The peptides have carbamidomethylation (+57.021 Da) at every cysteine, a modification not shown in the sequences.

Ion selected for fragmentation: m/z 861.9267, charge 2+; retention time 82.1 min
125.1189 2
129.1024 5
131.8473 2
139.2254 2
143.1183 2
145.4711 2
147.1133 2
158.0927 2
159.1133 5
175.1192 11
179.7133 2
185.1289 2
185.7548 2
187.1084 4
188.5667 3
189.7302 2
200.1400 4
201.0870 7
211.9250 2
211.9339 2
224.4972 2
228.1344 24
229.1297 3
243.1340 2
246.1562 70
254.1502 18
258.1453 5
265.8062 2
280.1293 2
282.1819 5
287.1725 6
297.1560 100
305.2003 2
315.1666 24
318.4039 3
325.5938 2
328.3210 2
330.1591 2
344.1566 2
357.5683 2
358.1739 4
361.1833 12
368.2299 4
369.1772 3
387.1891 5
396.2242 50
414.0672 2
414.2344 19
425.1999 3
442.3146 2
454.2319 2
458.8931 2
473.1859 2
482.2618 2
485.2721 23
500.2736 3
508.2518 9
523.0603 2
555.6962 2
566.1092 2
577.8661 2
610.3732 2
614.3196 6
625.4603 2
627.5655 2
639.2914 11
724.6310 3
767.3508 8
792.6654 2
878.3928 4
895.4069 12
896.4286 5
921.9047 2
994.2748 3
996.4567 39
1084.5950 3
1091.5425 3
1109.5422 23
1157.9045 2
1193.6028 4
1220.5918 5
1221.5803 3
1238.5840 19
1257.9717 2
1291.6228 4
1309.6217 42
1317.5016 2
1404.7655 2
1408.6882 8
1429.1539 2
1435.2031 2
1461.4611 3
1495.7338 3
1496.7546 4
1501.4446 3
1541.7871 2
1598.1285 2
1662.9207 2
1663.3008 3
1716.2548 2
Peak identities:
* 175.1192 = y1
* 246.1562 = y2
* 361.1833 = y3
* 508.2518 = y4
* 639.2914 = y5
* 767.3508 = y6
* 895.4069 = y7
* 996.4567 = y8
* 1109.5422 = y9
* 1238.5840 = y10
* 1309.6217 = y11
* 1408.6882 = y12
* 1495.7338 = y13
* 228.1344 = b2
* 315.1666 = b3
* 414.2344 = b4
* 485.2721 = b5
* 614.3196 = b6
* 158.0927 = y1-NH3
* 229.1297 = y2-NH3
* 344.1566 = y3-NH3
* 297.1560 = b3-H2O
* 396.2242 = b4-H2O
* 200.1400 = a2
* 287.1725 = a3
* 159.1133 = internal SV-CO
* 187.1084 = internal SV
* 201.0870 = internal AE
* 243.1340 = internal EL
* 258.1453 = internal SVA
* 358.1739 = internal TQQ
* 387.1891 = internal SVAE
Assignment: [Carbamyl]-ALSVAELTQQMFDAR (99%)
Modified residues: carbamylation on the N-terminus | Calculated monoisotopic mass: 1721.8407 Da | Precursor mass error: -1.1 ppm | Cleavages seen: 13 of 14 | Protein's organism: Homo sapiens | Observed mass: 1721.839 Da | Order not fixed by the main ion series: A1-L2

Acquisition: The sample was prepared from Homo sapiens. Digestion of the proteins employed trypsin. How were the ions fragmented? By HCD.